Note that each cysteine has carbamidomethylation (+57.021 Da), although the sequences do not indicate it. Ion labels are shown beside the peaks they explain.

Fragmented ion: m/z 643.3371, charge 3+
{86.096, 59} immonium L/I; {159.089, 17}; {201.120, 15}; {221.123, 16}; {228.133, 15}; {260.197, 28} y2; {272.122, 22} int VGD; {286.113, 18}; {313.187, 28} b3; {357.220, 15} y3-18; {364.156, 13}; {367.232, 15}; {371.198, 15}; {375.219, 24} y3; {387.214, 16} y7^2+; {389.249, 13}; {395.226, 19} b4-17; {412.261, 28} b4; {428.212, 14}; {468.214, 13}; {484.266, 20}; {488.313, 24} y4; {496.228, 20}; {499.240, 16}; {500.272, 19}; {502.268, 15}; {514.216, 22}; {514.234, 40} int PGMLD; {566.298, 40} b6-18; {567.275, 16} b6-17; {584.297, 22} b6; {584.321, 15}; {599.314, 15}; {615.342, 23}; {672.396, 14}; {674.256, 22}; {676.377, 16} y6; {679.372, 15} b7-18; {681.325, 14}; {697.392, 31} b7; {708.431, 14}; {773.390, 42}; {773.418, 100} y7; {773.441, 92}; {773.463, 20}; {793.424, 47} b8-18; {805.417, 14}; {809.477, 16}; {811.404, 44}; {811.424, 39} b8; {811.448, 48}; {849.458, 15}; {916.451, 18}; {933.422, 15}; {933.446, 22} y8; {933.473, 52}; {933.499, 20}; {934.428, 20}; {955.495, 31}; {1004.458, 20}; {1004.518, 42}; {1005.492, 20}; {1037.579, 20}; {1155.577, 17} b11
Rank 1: QAIVGDINIACPGMLDLK (0.99)
Modified residues: only the fixed ones | Monoisotopic mass: 1926.9907 Da | Bond coverage: 11 of 17 | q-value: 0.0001 | Protein: Acyl-CoA-binding domain-containing protein 7 (ACBD7, Q8N6N7) | Location: 35-52 | Organism: Homo sapiens | Observed mass: 1926.989 Da

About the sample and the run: Sample source (organism): Homo sapiens. Sample conditions: material: induced pluripotent stem cells; strain: 32R1-P32. Digestion: trypsin. The mass spectrometer was TripleTOF 5600.